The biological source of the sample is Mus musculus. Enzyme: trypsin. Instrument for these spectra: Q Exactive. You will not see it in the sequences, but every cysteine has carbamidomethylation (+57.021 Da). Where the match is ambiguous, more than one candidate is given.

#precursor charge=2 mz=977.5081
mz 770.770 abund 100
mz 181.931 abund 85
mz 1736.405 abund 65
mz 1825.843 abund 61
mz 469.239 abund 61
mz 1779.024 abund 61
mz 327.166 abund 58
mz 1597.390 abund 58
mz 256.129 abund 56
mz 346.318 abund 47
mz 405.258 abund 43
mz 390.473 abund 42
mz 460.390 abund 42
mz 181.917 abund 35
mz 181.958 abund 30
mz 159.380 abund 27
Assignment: (ac)-AAAAAAAAATEQQGSNGPVKK
ID confidence: tentative
Not ruled out: nothing close
Precursor neutral mass: 1953.002 Da
Assigned peaks:
| m/z | ion |
|---|---|
| 256.13 | b3 |
| 327.17 | b4 |
| 469.24 | b6 |